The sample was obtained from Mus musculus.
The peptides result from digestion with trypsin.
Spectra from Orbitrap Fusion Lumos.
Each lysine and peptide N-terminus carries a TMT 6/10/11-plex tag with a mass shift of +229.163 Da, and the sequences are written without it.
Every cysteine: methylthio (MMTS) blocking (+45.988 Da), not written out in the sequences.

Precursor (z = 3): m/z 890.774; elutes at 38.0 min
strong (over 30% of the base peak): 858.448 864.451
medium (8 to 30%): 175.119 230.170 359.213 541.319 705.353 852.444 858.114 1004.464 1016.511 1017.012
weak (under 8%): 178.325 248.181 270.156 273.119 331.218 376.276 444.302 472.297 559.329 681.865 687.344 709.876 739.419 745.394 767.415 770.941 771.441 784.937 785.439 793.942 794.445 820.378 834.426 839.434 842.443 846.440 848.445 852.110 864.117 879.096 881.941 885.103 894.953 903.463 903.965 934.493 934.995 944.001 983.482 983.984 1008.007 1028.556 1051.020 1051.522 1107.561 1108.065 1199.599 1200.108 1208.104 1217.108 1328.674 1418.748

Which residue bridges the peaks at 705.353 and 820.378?
Measured gap 115.025 versus residue mass 115.027: a match to aspartate (D).

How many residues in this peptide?
21 residues.

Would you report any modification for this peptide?
Yes, the following: phosphorylation on S3.

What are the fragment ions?
y1 +R	175.119
y7	705.353
y8 +D	820.378
y10 +PS	1004.464
y12 +GK	1418.748
y12^2	709.876
y13^2 +A	745.394
y15^2 +ST	839.434
y16^2 +Q	903.463
y18^2 +PE	1016.511
b1 +E	359.213
b2 +L	472.297
b14^2	983.482
y2-17	273.119
y7-18	687.344
y16-17^2	894.953
y18-17^2	1008.007
y19-98^2	1051.020
y20-98^2	1107.561
b3-98	541.319
b5-98	767.415
b11-98^2	784.937
b14-98^2	934.493
a1	331.218
a2	444.302
precursor-98^3	858.114
precursor-17^3	885.103
whole tag	230.170
b11-98^2 13C	785.439
y16^2 13C	903.965
b14-98^2 13C	934.995
b14^2 13C	983.984
y18^2 13C	1017.012
y19-98^2 13C	1051.522

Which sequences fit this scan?
1. ELS[Phospho]PEQSTAGKPSDGSSALDR (almost certain, 99%)